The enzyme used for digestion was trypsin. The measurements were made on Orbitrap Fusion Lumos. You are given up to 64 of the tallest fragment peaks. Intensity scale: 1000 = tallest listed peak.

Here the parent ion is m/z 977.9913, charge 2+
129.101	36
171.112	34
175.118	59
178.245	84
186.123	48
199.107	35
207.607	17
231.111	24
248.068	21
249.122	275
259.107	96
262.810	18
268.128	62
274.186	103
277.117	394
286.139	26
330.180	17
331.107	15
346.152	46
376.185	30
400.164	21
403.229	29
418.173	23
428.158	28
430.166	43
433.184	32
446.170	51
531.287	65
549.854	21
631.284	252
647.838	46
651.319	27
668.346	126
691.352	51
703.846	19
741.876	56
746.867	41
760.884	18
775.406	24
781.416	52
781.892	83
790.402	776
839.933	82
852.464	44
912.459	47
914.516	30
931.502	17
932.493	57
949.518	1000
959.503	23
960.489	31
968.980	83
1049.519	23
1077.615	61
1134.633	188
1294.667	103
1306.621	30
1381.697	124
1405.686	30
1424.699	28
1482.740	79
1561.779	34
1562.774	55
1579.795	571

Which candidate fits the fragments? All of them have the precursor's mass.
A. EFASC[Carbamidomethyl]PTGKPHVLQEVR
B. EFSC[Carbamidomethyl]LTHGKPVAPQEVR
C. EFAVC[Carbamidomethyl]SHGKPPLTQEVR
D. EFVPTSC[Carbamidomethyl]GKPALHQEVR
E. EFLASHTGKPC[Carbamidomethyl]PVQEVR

Answer: D

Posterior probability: 99%
Ion assignments:
PT-CO internal 171.112
y1 175.118
GK internal 186.123
PT internal 199.107
SC[Carbamidomethyl] internal 248.068
a2 249.122
b2-H2O 259.107
PTS-H2O internal 268.128
y2 274.186
b2 277.117
PTS internal 286.139
C[Carbamidomethyl]GK internal 346.152
b3 376.185
y3 403.229
SC[Carbamidomethyl]GK internal 433.184
PTSC[Carbamidomethyl] internal 446.170
y4 531.287
PTSC[Carbamidomethyl]GK internal 631.284
y11^2 647.838
y5-NH3 651.319
y5 668.346
y12^2 691.352
b13-H2O^2 703.846
y13^2 741.876
y14-NH3^2 781.892
y14^2 790.402
y15^2 839.933
y7 852.464
y8-H2O 931.502
y8-NH3 932.493
y8 949.518
precursor-H2O^2 968.980
y9 1077.615
y10 1134.633
y11 1294.667
y12 1381.697
b13 1424.699
y13 1482.740
y14-H2O 1561.779
y14-NH3 1562.774
y14 1579.795